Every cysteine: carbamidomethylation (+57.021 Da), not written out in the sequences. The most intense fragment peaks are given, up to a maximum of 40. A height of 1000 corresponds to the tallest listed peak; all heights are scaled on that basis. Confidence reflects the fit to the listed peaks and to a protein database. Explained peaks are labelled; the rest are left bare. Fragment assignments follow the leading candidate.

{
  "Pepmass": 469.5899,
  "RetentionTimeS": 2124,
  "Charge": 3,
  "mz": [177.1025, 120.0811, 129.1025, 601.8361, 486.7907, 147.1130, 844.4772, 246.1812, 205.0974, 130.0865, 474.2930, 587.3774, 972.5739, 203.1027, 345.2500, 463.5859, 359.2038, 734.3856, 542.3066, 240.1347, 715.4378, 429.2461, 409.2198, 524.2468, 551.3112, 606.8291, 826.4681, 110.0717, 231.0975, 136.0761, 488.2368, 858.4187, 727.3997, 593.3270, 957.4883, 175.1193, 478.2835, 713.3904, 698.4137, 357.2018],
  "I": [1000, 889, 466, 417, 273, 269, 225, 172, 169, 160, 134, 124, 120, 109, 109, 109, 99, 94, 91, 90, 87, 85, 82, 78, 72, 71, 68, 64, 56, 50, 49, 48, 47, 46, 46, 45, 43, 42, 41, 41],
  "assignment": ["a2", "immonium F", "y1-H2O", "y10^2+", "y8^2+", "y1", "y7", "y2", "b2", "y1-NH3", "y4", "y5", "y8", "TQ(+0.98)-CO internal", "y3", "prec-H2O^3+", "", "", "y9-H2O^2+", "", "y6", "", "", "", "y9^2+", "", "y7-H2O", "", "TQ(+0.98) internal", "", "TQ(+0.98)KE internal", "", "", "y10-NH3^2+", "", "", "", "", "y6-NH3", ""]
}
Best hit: GFTQ(+0.98)KEQLEVVK
Match confidence: high, 99%
Modifications: deamidation on Q4 | Calculated monoisotopic mass: 1405.7453 Da | Matched intensity: 84% | Neutral mass: 1405.748 Da | Order taken from the database: G1-F2

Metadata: organism=Homo sapiens. Digestion of the proteins employed trypsin. Fragmentation technique: HCD.